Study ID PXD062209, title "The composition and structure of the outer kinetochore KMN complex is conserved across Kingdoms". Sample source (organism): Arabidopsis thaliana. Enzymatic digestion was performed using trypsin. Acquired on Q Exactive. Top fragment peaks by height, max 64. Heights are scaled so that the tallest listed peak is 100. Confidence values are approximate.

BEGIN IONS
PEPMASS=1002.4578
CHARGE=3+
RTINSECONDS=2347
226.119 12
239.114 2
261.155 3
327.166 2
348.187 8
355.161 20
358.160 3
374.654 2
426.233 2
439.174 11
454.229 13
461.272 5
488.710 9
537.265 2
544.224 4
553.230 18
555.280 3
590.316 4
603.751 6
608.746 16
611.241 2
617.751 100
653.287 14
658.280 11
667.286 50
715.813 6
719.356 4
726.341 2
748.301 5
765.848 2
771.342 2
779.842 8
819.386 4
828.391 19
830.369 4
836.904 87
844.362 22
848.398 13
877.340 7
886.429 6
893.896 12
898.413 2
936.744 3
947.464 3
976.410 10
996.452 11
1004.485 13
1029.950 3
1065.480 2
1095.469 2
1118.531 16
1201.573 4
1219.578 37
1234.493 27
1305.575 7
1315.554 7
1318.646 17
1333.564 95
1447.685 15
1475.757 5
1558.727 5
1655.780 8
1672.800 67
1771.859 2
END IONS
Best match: HTEENHEVEEVPQEVTNGVEEELSNK
Match confidence: 0.99
PTMs: none
Formula: C124H193N35O52
Explained intensity: 93%
Measured neutral mass: 3004.352 Da
Explained peaks:
| m/z | ion |
|---|---|
| 226.119 | internal PQ |
| 239.114 | b2 |
| 261.155 | y2 |
| 348.187 | y3 |
| 355.161 | internal PQE |
| 358.160 | internal EVE |
| 374.654 | b6^2+ |
| 439.174 | b7^2+ |
| 454.229 | internal EVPQ |
| 461.272 | y4 |
| 488.710 | b8^2+ |
| 544.224 | b9-H2O^2+ |
| 553.230 | b9^2+ |
| 555.280 | internal PQEVT |
| 590.316 | y5 |
| 608.746 | b10-H2O^2+ |
| 611.241 | b5 |
| 617.751 | b10^2+ |
| 658.280 | b11-H2O^2+ |
| 667.286 | b11^2+ |
| 715.813 | b12^2+ |
| 719.356 | y6 |
| 748.301 | b6 |
| 779.842 | b13^2+ |
| 828.391 | y15-NH3^2+ |
| 836.904 | y15^2+ |
| 844.362 | b14^2+ |
| 848.398 | y7 |
| 877.340 | b7 |
| 893.896 | b15^2+ |
| 947.464 | y8 |
| 976.410 | b8 |
| 996.452 | precursor-H2O^3+ |
| 1004.485 | y9 |
| 1029.950 | b18^2+ |
| 1118.531 | y10 |
| 1201.573 | y11-H2O |
| 1219.578 | y11 |
| 1234.493 | b10 |
| 1305.575 | a11 |
| 1315.554 | b11-H2O |
| 1318.646 | y12 |
| 1333.564 | b11 |
| 1447.685 | y13 |
| 1558.727 | y14-NH3 |
| 1655.780 | y15-NH3 |
| 1672.800 | y15 |
| 1771.859 | y16 |